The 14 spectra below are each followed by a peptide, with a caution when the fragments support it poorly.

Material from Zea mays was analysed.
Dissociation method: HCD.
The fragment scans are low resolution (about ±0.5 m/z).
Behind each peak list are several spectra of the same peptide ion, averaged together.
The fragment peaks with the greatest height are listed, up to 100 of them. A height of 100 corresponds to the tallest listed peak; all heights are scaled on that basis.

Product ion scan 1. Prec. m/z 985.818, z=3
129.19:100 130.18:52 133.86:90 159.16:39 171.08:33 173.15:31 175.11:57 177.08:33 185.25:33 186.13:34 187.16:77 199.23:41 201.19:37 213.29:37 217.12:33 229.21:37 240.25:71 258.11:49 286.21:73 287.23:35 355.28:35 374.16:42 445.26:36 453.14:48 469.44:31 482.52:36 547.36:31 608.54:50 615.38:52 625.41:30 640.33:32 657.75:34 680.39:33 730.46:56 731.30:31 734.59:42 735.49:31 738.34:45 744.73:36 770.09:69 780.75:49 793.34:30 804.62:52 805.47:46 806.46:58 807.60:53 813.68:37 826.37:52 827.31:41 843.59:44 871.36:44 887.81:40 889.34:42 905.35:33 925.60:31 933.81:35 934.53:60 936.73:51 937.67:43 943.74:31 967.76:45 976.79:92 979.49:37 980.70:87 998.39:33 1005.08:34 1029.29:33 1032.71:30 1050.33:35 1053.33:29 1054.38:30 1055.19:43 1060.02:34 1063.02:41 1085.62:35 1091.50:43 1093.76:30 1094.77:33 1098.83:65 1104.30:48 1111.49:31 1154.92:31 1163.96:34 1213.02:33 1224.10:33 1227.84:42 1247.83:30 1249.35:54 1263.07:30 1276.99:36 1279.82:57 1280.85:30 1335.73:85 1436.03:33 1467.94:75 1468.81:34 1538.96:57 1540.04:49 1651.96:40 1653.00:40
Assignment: VWTDEESNQ[+0.9840]TIIAGMGELHLDIIVDR
Confidence in the match: low
Close rivals: VWTDEESN[+0.9840]QTIIAGMGELHLDIIVDR, very low
Matched peaks, assuming the first: {"159.16": "immonium W", "175.11": "y1", "258.11": "a2", "286.21": "b2", "615.38": "y5", "730.46": "y6", "731.30": "y6 iso1", "734.59": "y13^2", "770.09": "y14^2", "843.59": "y7", "933.81": "y17^2", "980.70": "y8", "998.39": "y18^2", "1055.19": "y19^2", "1093.76": "y9", "1098.83": "y20^2", "1227.84": "y22^2 or b22^2", "1279.82": "y11", "1280.85": "y11 iso1", "1335.73": "y24^2", "1467.94": "y13", "1468.81": "y13 iso1", "1538.96": "y14", "1540.04": "y14 iso1", "1651.96": "y15", "1653.00": "y15 iso1"}

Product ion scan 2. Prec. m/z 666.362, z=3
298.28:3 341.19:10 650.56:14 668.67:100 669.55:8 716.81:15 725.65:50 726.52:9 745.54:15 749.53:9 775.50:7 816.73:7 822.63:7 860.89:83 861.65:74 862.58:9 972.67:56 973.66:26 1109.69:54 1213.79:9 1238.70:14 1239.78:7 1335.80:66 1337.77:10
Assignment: YLASINPEHIDTLLIER
Confidence in the match: high
Elemental formula: C90H145N23O28
Cleavages seen: 6 of 16
Matched peaks: {"668.67": "y11^2", "716.81": "y12-18^2 or y12-17^2", "725.65": "y12^2", "816.73": "y14-18^2", "860.89": "y15^2", "972.67": "y8", "973.66": "y8 iso1", "1109.69": "y9", "1238.70": "y10", "1239.78": "y10 iso1", "1335.80": "y11", "1337.77": "b12-17"}

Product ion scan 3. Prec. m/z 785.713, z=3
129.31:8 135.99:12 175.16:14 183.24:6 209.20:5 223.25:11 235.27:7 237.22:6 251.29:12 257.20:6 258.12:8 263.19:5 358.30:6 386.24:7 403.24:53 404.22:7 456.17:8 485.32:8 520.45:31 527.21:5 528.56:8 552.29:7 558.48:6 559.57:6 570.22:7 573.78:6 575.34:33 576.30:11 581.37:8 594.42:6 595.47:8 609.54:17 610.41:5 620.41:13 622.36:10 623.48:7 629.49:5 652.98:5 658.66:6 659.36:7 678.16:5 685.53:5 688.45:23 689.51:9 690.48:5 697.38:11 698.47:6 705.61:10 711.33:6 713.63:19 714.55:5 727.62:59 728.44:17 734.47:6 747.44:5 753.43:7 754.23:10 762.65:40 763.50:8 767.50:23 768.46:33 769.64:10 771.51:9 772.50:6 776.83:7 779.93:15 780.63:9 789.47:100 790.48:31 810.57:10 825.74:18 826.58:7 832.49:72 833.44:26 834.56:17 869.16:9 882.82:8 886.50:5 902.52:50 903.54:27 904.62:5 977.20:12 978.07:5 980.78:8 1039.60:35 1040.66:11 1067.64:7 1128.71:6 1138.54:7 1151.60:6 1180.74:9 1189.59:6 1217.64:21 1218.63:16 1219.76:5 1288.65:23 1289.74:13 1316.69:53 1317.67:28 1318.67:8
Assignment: VYNSRPDPC[+57.0215]GAVHITIGDGGNR
Confidence in the match: very high
Elemental formula: C98H155N33O33S
Cleavages seen: 11 of 21
Matched peaks: {"175.16": "y1", "235.27": "a2", "263.19": "b2", "403.24": "y4", "404.22": "y4 iso1", "520.45": "y10^2", "575.34": "y6", "576.30": "y6 iso1", "609.54": "b11^2", "620.41": "b5", "688.45": "y7", "689.51": "y7 iso1", "727.62": "b13^2", "762.65": "y15^2", "771.51": "y8-18", "779.93": "parent-18^3", "789.47": "y8", "790.48": "y8 iso1", "832.49": "b7", "833.44": "b7 iso1", "902.52": "y9", "903.54": "y9 iso1", "977.20": "b18^2", "1039.60": "y10", "1040.66": "y10 iso1", "1217.64": "b11", "1218.63": "b11 iso1", "1316.69": "b12", "1317.67": "b12 iso1"}

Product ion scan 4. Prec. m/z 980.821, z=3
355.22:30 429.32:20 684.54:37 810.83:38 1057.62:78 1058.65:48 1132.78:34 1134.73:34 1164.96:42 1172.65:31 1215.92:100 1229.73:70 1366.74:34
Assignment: YAEFTASLVHLNVEHGDGQLDLNLER
Confidence in the match: low
Matched peaks: {"810.83": "y22^3", "1057.62": "y9", "1058.65": "y9 iso1", "1164.96": "y21^2", "1172.65": "y10", "1215.92": "y22^2", "1229.73": "y11", "1366.74": "y12"}

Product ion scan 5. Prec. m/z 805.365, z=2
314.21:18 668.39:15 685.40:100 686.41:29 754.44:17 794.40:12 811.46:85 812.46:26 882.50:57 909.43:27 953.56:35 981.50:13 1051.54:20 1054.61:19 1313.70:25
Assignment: VVSGDTAAGS[+79.9663]PANAQGK
Confidence in the match: high
Elemental formula: C62H105N20O28P
Cleavages seen: 3 of 16
Matched peaks: {"314.21": "y3-18", "668.39": "y7-17", "685.40": "y7", "686.41": "y7 iso1", "754.44": "y8-98", "811.46": "y9-98", "812.46": "y9-98 iso1", "882.50": "y10-98", "909.43": "y9", "953.56": "y11-98", "1051.54": "y11", "1054.61": "y12-98", "1313.70": "y15-98"}

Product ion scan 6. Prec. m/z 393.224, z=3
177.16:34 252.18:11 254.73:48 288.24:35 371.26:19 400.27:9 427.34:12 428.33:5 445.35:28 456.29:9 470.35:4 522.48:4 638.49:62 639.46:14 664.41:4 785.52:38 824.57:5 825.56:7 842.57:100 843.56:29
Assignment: VVHGFGHGVLR
Confidence in the match: high
Elemental formula: C54H84N18O12
Cleavages seen: 4 of 10
Matched peaks: {"288.24": "y2", "427.34": "y4-17", "522.48": "b5-18", "638.49": "y6", "639.46": "y6 iso1", "785.52": "y7", "825.56": "y8-17", "842.57": "y8", "843.56": "y8 iso1"}

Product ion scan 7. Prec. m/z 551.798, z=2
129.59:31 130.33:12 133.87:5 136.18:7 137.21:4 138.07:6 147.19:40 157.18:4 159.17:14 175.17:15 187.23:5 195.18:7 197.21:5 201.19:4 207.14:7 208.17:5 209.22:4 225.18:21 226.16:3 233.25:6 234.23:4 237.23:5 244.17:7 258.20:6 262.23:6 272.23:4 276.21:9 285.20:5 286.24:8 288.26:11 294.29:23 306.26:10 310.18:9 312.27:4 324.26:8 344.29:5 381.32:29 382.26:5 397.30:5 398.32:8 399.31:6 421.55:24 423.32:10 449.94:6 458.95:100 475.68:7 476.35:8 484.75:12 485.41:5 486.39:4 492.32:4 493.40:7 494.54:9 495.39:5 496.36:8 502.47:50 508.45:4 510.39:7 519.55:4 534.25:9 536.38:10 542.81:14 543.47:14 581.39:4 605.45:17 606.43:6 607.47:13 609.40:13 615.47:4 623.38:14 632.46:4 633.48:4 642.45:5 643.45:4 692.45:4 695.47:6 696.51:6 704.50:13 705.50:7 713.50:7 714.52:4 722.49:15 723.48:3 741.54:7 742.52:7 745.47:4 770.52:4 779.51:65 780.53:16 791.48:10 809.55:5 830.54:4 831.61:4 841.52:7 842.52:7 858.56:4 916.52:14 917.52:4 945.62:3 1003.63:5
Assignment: VSHGDLISFK
Confidence in the match: very high
Elemental formula: C50H79N13O15
Cleavages seen: 7 of 9
Matched peaks: {"147.19": "y1", "159.17": "a2", "187.23": "b2", "276.21": "y2-18", "294.29": "y2", "306.26": "b3-18", "324.26": "b3", "381.32": "y3 or b4", "458.95": "y8^2", "476.35": "y4-18", "496.36": "b5", "502.47": "y9^2", "542.81": "parent-18^2", "581.39": "a6", "607.47": "y5", "609.40": "b6", "704.50": "b7-18 or y6-18", "722.49": "y6 or b7", "779.51": "y7", "780.53": "y7 iso1", "791.48": "b8-18", "809.55": "b8", "916.52": "y8", "917.52": "y8 iso1", "1003.63": "y9"}

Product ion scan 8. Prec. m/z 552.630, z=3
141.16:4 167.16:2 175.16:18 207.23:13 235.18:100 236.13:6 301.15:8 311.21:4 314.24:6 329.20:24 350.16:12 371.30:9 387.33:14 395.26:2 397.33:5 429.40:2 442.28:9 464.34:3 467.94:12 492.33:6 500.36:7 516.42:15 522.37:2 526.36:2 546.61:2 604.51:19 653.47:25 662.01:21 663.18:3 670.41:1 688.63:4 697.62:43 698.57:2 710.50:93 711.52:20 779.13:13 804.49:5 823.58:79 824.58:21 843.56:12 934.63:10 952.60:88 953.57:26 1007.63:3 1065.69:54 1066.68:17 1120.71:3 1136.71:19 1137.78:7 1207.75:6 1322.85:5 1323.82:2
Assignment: VYADAALELGHELVR
Confidence in the match: very high
Elemental formula: C74H118N20O23
Cleavages seen: 13 of 14
Matched peaks: {"175.16": "y1", "235.18": "a2", "387.33": "y3", "467.94": "y8-18^2", "492.33": "a5", "516.42": "y4", "604.51": "y11^2", "653.47": "y5", "662.01": "y12^2", "688.63": "y13-18^2", "697.62": "y13^2", "710.50": "y6", "711.52": "y6 iso1", "779.13": "y14^2", "823.58": "y7", "824.58": "y7 iso1", "934.63": "y8-18", "952.60": "y8", "953.57": "y8 iso1", "1065.69": "y9", "1066.68": "y9 iso1", "1136.71": "y10", "1137.78": "y10 iso1", "1207.75": "y11", "1322.85": "y12", "1323.82": "y12 iso1"}

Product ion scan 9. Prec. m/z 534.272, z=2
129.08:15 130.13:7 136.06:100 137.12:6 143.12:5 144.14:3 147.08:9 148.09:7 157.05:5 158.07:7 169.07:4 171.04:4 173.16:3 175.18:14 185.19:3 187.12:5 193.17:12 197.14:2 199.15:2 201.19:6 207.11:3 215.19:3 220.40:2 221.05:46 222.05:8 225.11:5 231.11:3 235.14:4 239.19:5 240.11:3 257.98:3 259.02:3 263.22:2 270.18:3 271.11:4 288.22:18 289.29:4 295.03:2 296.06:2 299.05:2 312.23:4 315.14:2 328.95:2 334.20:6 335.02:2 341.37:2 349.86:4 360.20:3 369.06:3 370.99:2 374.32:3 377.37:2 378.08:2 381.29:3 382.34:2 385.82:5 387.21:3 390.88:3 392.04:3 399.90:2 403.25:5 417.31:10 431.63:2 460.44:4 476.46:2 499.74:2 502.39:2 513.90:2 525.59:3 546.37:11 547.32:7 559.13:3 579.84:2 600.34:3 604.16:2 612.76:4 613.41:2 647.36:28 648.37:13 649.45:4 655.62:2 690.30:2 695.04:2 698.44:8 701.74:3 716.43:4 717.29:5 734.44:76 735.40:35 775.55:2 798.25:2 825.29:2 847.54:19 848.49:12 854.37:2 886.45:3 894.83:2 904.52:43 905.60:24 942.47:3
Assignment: YGLSTEELR
Confidence in the match: very high
Elemental formula: C46H74N12O17
Cleavages seen: 8 of 8
Taxon: Zea mays
Matched peaks: {"175.18": "y1", "193.17": "a2", "221.05": "b2", "288.22": "y2", "334.20": "b3", "403.25": "b4-18", "417.31": "y3", "546.37": "y4", "647.36": "y5", "648.37": "y5 iso1", "716.43": "y6-18", "734.44": "y6", "735.40": "y6 iso1", "847.54": "y7", "848.49": "y7 iso1", "904.52": "y8", "905.60": "y8 iso1"}

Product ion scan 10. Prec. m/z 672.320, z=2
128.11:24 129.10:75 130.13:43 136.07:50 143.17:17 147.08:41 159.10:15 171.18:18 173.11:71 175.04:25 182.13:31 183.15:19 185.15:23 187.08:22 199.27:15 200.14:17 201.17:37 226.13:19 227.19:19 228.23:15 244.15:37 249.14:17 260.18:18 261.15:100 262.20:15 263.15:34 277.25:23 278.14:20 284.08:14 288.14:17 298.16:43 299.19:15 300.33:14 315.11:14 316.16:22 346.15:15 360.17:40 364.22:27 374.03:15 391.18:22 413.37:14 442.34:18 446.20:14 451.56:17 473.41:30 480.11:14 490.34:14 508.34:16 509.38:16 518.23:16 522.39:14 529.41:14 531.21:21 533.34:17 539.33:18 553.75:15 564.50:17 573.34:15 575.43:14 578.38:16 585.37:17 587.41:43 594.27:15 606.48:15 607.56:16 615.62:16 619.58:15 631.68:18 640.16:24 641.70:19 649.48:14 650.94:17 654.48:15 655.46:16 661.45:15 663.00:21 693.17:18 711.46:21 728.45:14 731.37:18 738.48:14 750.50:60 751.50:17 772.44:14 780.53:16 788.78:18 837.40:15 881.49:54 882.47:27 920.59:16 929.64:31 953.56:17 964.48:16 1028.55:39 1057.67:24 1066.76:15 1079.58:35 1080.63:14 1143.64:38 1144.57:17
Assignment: VTDM[+15.9949]MYNLVNK
Confidence in the match: high
Close rivals: VTDMM[+15.9949]YNLVNK, very low
Elemental formula: C57H94N14O19S2
Cleavages seen: 9 of 10
Taxon: Zea mays
Matched peaks, assuming the first: {"129.10": "y1-18", "136.07": "immonium Y", "147.08": "y1", "173.11": "a2", "201.17": "b2", "244.15": "y2-17", "261.15": "y2", "288.14": "a3", "298.16": "b3-18", "316.16": "b3", "360.17": "y3", "473.41": "y4", "587.41": "y5", "594.27": "b5", "750.50": "y6", "751.50": "y6 iso1", "881.49": "y7", "882.47": "y7 iso1", "1028.55": "y8", "1143.64": "y9", "1144.57": "y9 iso1"}

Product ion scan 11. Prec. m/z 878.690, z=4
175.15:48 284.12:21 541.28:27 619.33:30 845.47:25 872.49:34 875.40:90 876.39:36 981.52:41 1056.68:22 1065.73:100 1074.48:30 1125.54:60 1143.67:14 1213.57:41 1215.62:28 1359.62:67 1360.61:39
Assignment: YEEFEKLNTEVLGVSIDSVFSHLAWVQTDR
Confidence in the match: low
Matched peaks: {"175.15": "y1", "541.28": "a4", "875.40": "y7", "876.39": "y7 iso1", "1056.68": "y19-18^2", "1065.73": "y19^2", "1125.54": "y9", "1359.62": "y11", "1360.61": "y11 iso1"}

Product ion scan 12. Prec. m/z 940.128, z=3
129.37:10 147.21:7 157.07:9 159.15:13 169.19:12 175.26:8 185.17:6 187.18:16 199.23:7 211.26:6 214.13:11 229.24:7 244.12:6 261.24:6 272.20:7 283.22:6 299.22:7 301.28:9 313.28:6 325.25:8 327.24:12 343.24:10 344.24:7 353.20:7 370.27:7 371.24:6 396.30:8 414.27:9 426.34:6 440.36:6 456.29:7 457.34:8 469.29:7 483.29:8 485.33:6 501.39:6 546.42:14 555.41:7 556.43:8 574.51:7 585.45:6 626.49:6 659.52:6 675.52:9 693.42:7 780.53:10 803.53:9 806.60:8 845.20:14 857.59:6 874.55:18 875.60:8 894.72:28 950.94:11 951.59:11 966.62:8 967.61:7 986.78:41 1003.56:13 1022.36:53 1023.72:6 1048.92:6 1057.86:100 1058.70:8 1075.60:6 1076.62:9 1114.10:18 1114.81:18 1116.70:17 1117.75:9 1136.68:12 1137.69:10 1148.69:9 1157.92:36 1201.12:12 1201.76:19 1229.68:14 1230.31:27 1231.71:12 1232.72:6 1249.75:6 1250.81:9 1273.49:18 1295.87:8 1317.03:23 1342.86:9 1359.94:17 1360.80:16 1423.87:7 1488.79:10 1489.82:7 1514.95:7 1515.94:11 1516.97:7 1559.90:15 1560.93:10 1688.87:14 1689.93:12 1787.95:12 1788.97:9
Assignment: VSSSGSSIAAAIVEAEQDLEAQERENK
Confidence in the match: very high
Elemental formula: C115H192N34O48
Cleavages seen: 23 of 26
Matched peaks: {"147.21": "y1", "159.15": "a2", "169.19": "b2-18", "187.18": "b2", "261.24": "y2", "343.24": "b4-18", "546.42": "y4", "675.52": "y5", "780.53": "y13^2", "803.53": "y6", "845.20": "y14^2", "857.59": "y7-17", "874.55": "y7", "875.60": "y7 iso1", "894.72": "y15^2", "950.94": "y16^2", "986.78": "y17^2", "1003.56": "y8", "1022.36": "y18^2", "1057.86": "y19^2", "1114.10": "y20^2", "1116.70": "y9", "1117.75": "y9 iso1", "1148.69": "y21-18^2", "1157.92": "y21^2", "1201.12": "y22^2", "1229.68": "y23^2", "1231.71": "y10", "1232.72": "y10 iso1", "1273.49": "y24^2", "1317.03": "y25^2", "1488.79": "y12", "1489.82": "y12 iso1", "1559.90": "y13", "1560.93": "y13 iso1", "1688.87": "y14", "1689.93": "y14 iso1", "1787.95": "y15", "1788.97": "y15 iso1"}

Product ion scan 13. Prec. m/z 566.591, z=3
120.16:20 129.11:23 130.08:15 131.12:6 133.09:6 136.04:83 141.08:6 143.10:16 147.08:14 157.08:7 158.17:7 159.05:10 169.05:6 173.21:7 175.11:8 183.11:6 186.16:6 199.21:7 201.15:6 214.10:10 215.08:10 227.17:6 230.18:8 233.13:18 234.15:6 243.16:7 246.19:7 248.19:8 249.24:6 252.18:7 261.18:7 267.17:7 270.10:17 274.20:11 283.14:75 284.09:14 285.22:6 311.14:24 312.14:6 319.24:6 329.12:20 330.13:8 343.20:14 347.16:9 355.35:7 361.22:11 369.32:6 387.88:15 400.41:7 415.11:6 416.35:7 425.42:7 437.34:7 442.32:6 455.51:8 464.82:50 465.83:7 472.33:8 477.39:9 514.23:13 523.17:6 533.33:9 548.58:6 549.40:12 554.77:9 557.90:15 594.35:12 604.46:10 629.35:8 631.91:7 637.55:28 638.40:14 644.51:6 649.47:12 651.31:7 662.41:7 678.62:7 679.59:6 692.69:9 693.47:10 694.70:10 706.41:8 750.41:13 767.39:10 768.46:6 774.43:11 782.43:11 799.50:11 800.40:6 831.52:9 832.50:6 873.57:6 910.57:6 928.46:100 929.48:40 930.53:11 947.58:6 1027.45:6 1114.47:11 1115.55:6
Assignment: YFIC[+57.0215]SVPGHC[+57.0215]AAGMK
Confidence in the match: very high
Elemental formula: C74H112N20O20S3
Cleavages seen: 8 of 14
Matched peaks: {"120.16": "immonium F", "129.11": "y1-18", "136.04": "immonium Y", "147.08": "y1", "261.18": "y2-17", "283.14": "a2", "311.14": "b2", "387.88": "y7^2", "416.35": "y8^2", "464.82": "y9^2", "477.39": "y5", "514.23": "y10^2", "557.90": "y11^2", "774.43": "y7", "831.52": "y8", "928.46": "y9", "929.48": "y9 iso1", "1027.45": "y10", "1114.47": "y11", "1115.55": "y11 iso1"}

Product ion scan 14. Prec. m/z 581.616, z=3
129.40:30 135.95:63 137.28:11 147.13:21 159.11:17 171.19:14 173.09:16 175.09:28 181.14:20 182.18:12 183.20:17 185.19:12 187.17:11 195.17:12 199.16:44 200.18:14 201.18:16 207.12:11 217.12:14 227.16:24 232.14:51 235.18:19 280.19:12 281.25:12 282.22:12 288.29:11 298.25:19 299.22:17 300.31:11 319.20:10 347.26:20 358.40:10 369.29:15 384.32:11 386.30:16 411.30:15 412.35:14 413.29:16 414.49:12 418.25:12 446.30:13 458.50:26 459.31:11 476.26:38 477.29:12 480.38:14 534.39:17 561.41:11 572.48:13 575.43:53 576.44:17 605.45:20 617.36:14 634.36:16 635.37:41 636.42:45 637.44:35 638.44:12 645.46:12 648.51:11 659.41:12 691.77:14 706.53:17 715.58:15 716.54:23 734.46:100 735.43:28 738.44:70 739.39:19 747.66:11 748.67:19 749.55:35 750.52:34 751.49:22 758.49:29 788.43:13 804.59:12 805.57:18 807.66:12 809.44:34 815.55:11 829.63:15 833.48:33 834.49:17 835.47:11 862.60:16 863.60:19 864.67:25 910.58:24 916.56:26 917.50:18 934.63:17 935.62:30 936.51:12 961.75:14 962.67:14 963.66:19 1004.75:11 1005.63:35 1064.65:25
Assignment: VRYDAEVTAYVEDGR
Confidence in the match: very high
Elemental formula: C75H115N21O27
Cleavages seen: 10 of 14
Matched peaks: {"135.95": "immonium Y", "175.09": "y1", "232.14": "y2", "347.26": "y3", "476.26": "y4", "477.29": "y4 iso1", "534.39": "b4", "575.43": "y5", "576.44": "y5 iso1", "605.45": "b5 or y11^2", "634.36": "b11^2", "734.46": "b6", "735.43": "b6 iso1", "738.44": "y6", "739.39": "y6 iso1", "809.44": "y7", "833.48": "b7", "834.49": "b7 iso1", "910.58": "y8", "934.63": "b8", "1005.63": "b9"}